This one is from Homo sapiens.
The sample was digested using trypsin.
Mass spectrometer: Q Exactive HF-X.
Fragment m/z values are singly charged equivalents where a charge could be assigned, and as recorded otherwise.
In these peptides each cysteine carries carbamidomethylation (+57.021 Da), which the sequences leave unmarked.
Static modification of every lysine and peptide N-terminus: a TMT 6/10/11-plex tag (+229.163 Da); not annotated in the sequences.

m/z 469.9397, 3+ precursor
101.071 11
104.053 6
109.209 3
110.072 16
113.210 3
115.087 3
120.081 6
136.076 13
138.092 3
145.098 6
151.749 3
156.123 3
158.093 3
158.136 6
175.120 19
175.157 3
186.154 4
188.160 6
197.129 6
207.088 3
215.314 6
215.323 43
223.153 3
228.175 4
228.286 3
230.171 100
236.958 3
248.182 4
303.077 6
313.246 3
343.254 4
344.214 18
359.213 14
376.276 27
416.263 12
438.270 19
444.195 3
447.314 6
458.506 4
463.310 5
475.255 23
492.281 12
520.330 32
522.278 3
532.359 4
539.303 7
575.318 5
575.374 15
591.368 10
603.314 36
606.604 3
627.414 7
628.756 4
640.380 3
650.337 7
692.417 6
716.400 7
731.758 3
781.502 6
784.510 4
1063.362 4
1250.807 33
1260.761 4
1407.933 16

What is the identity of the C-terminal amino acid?
Lysine, symbol K.

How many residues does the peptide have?
Number of residues: 9.

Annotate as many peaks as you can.
376.28: y1 +K
463.31: y2 +S
520.33: y3 +G
591.37: y4 +A
692.42: y5 +T
344.21: b1 +N
475.26: b2 +M
603.31: b3 +Q
716.40: b4 +L
223.15: y2-H2O++
575.32: a3
101.07: Imm-Q
104.05: Imm-M
230.17: intact tag

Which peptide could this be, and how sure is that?
NMQLTAGSK - firm, 99%

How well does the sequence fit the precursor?
Using the theoretical m/z of 469.9392, one obtains an error of +1.1 ppm.

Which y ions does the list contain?
y1, y2, y3, y4 and y5.